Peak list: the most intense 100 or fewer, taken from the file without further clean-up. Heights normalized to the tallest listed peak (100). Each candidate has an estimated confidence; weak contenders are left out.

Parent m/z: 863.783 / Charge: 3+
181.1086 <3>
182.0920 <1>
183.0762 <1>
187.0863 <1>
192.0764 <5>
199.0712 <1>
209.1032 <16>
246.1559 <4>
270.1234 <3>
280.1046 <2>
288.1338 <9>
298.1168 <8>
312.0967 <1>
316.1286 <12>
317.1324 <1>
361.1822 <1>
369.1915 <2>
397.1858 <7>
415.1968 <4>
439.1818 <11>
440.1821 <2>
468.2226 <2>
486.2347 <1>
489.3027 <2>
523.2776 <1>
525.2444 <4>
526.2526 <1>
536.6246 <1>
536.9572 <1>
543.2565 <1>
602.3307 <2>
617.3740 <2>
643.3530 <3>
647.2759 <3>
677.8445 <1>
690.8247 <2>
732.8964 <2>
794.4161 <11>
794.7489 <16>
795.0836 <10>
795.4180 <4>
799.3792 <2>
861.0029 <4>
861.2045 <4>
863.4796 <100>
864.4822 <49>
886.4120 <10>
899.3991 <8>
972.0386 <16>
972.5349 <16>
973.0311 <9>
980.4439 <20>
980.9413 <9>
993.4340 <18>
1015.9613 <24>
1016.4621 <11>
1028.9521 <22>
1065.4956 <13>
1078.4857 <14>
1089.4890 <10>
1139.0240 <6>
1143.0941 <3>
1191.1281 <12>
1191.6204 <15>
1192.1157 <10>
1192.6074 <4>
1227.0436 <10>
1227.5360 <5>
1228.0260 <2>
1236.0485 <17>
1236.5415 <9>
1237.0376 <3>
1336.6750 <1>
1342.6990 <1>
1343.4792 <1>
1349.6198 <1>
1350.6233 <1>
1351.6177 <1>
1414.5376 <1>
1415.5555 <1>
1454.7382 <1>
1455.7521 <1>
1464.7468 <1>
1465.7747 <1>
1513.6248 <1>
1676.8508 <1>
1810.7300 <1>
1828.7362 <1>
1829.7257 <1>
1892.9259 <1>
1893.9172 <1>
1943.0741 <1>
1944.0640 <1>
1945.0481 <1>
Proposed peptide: AHPPEDPRLSFPSIKPDTDQTLK, tentative, 60% or another sequence or form, tentative, 40%
Observed mass: 2588.327 Da
Marked peaks: a(2) 181.1086; b(2) 209.1032; y(4) 489.3027; y(9) 2+ 523.2776; b(6) 647.2759; y(21) 3+ 794.4161; y(21) 3+ 13C 794.7489; y(21) 3+ 13C2 795.0836; y(21) 3+ 13C3 795.4180; y(17) 2+ 972.0386; y(17) 2+ 13C 972.5349; y(17) 2+ 13C2 973.0311; y(21) 2+ 1191.1281; y(21) 2+ 13C 1191.6204; y(21) 2+ 13C2 1192.1157; y(21) 2+ 13C3 1192.6074; y(12) 1342.6990; y(17) 1943.0741; y(17) 13C 1944.0640

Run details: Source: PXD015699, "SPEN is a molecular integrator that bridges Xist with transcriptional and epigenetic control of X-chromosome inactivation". Organism(s): Mus musculus. The peptides come from proteins digested with trypsin. Note that the data were acquired on Q Exactive HF-X with HCD fragmentation.